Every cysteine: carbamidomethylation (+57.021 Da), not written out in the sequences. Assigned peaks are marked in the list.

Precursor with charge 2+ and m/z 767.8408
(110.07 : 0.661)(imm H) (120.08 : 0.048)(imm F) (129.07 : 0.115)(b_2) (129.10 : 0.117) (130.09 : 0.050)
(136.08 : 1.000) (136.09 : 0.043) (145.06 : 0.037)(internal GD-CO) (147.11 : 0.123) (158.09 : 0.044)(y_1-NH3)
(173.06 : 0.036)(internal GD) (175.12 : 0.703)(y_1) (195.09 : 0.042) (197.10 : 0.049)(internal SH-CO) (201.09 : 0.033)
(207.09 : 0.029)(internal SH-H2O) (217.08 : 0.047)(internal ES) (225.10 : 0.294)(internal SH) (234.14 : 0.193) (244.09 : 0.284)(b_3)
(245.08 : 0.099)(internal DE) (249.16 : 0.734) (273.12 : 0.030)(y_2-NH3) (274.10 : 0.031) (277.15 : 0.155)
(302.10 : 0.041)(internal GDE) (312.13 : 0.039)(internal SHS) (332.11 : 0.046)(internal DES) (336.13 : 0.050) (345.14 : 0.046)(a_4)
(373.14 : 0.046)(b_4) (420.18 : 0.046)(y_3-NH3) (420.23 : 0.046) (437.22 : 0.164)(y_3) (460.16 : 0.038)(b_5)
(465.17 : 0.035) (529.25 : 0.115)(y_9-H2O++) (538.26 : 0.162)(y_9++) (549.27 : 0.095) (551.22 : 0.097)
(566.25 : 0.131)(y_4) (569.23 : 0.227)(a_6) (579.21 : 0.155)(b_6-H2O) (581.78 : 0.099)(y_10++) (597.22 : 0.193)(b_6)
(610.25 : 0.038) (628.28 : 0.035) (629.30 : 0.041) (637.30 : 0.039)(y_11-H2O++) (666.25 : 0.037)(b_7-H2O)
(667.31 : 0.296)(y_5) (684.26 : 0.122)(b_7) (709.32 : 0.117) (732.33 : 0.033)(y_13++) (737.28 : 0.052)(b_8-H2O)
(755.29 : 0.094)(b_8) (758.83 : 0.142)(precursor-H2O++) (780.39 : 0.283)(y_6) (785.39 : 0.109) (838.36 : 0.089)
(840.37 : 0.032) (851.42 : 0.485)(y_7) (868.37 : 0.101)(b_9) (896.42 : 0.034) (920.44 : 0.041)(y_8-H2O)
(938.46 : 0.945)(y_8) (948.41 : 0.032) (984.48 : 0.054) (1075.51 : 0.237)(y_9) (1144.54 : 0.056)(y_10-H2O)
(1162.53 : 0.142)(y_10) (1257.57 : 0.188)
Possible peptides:
#1 AGDESHSALTEFDR (almost certain, 99%)
Modifications: none | Chemical formula: C63H95N19O26 | Monoisotopic mass: 1533.6696 Da | Cleavages seen: 12 of 13 | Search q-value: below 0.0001 | Precursor neutral mass: 1533.667 Da

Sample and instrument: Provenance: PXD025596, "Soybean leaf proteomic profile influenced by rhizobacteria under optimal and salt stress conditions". Sample: Glycine max. Sample conditions: material: leaf; setting: growth chamber, vermiculite; time: 28 days after planting. Digested with trypsin. Tandem mass spectra were obtained on Q Exactive HF.